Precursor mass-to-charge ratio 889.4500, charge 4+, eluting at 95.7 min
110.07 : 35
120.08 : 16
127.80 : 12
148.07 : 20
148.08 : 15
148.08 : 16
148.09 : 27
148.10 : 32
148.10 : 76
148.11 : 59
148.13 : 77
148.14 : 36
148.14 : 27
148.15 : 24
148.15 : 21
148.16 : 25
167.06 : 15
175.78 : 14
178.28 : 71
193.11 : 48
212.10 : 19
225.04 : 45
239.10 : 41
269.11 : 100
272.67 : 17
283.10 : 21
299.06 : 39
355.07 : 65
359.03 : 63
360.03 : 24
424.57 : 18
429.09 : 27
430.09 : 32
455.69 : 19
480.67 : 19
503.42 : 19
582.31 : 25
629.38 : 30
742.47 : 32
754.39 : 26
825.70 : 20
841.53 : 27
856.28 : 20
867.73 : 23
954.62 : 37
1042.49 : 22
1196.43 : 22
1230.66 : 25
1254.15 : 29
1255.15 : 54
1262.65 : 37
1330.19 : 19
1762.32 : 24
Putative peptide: HMSLLTAFM[Oxidation]PDSFLRPGGDHDC[Carbamidomethyl]VLVLLLMPR
Confidence: 0.90
Competing matches: -
PTMs: oxidation on M9 and carbamidomethylation on C22; Chemical formula: C158H252N42O43S4; Calculated monoisotopic mass: 3553.7706 Da; Matched intensity: 23%; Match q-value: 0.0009; Species: Homo sapiens; Precursor neutral mass: 3553.771 Da; Order not fixed by the main ion series: H1-M2, S3-L5, T6-A7, F8-M9, P10-V23, L27-R31
Peaks accounted for: imm H (110.07) | imm F (120.08) | internal PGG (212.10) | b(2) (269.11) | b(5) (582.31) | y(5) (629.38) | y(6) (742.47) | b(7) (754.39) | y(7) (841.53) | b(23)(3+) (867.73) | y(8) (954.62) | y(22)(2+) (1254.15)

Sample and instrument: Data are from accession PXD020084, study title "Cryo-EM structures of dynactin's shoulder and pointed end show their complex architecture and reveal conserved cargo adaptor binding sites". The sample analysed here came from Homo sapiens. Purified dynactin crosslinked with BS3, acetone precipitated, reduced, alkylated, Lys-C/trypsin digested; crosslinks enriched by SCX or peptide SEC fractionation; nanoLC on 50 cm EASY-Spray column, Orbitrap Fusion Lumos data-dependent acquisition. Sample details: run type: fraction series; material: purified dynactin complex from brain; treatment: BS3 crosslinking; dose: 1.5 mM BS3; time: 2 hours crosslinking at 4 °C; extract: strong cation exchange crosslink enrichment; fraction: SCX fractions 20-21. Protein digestion was performed with trypsin. Tandem mass spectra were obtained on Orbitrap Fusion Lumos.